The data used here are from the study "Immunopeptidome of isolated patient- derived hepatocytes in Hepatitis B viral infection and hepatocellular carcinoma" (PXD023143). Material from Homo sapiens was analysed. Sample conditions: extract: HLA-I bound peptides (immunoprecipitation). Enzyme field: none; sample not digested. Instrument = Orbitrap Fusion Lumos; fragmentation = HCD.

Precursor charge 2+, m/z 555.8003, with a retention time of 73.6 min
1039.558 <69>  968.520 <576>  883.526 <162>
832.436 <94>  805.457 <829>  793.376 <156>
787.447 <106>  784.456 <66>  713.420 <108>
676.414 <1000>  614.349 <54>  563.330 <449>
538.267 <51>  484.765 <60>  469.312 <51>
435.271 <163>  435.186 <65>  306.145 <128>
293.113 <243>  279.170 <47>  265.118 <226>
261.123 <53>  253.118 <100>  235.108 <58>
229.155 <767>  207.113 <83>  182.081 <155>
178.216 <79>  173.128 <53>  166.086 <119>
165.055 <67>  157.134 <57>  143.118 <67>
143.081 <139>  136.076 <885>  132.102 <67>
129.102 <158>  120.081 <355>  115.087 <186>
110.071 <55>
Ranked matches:
* AAYELQRFL, high
Elemental formula: C52H79N13O14 | Monoisotopic mass: 1109.5869 Da | Precursor mass error: -0.8 ppm | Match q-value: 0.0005 | Neutral mass: 1109.586 Da | Order taken from the database: none
Fragment annotation: 115.087 -> a2, 120.081 -> imm. F, 132.102 -> y1, 136.076 -> imm. Y, 143.081 -> b2, 207.113 -> int AY-CO, 235.108 -> int AY, 265.118 -> int YE-CO, 279.170 -> y2, 293.113 -> int YE, 306.145 -> b3, 435.186 -> b4, 435.271 -> y3, 484.765 -> y7++, 563.330 -> y4, 676.414 -> y5, 787.447 -> y6-H2O, 805.457 -> y6, 832.436 -> b7, 968.520 -> y7, 1039.558 -> y8